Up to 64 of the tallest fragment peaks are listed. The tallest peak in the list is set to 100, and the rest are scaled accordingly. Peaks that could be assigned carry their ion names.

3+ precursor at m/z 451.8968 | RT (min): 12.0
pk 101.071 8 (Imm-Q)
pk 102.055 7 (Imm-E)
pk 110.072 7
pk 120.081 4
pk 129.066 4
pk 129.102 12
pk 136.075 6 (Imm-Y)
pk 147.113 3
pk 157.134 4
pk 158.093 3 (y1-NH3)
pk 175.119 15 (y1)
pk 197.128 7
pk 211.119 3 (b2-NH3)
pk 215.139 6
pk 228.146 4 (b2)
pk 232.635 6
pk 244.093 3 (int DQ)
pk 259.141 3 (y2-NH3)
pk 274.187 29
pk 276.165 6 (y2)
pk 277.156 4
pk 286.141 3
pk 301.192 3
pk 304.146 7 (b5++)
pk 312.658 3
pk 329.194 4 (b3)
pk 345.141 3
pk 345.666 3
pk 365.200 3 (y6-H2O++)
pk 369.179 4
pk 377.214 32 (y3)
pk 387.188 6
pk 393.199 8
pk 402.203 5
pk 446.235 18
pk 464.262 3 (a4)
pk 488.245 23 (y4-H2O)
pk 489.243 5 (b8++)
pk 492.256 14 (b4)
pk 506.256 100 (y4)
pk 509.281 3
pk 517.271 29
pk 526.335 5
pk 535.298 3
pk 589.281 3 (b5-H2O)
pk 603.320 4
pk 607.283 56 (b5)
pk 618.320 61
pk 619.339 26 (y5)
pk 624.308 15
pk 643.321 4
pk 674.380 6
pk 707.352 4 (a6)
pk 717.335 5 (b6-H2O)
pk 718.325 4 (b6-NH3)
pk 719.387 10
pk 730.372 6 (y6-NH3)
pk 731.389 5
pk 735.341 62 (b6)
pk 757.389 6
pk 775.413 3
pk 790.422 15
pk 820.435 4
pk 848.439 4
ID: ARTYDQIETTR
Posterior probability: 99%
Not ruled out: none found
Theoretical neutral mass: 1352.6684 Da
Error: +0.1 ppm
Explained intensity: 57%
Bond coverage: 9 of 10
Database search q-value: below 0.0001
From protein: Aminoglycoside phosphotransferase domain-containing protein (Amuc_0030, B2UL88)
Precursor neutral mass: 1352.669 Da
Apparently also in the isolation window: GDITAGDVR (2+, m/z 452.23): 274.19 (y2), 286.14 (b3), 387.19 (b4), 446.24 (y4), 517.27 (y5), 618.32 (y6)

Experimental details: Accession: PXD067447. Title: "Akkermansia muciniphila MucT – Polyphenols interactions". The sample was taken from Akkermansia muciniphila ATCC BAA-835. Sample details: strain: MucT (ATCC BAA-835); material: cells; medium: basal medium; treatment: vehicle control; time: 21 h. Proteolysis was carried out with trypsin. Instrument used: Orbitrap Exploris 480. Fragmentation used: HCD.